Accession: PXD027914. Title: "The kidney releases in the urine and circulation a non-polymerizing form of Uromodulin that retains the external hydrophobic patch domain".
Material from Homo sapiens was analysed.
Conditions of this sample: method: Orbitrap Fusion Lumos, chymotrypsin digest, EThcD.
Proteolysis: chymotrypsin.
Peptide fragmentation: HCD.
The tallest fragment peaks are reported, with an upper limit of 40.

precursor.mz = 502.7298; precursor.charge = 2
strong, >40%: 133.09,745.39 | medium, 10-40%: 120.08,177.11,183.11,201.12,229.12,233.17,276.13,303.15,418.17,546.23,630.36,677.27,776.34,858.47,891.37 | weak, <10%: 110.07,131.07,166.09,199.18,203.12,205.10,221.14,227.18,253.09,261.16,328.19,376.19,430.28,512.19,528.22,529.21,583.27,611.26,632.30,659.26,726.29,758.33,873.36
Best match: LDVMQDHF
ID confidence: firm
PTMs: none | Error: +1.7 ppm | Matched intensity: 44% | Backbone bonds with an ion: 7 of 7 | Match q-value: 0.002 | Protein's organism: Homo sapiens
Matched peaks:
imm(H) 110.07
imm(F) 120.08
y1 166.09
a2 201.12
b2 229.12
DH internal 253.09
y2 303.15
b3 328.19
y3 418.17
MQDH internal 512.19
y4-H2O 528.22
y4-NH3 529.21
y4 546.23
y5-H2O 659.26
y5 677.27
y6-H2O 758.33
y6 776.34
y7-H2O 873.36
y7 891.37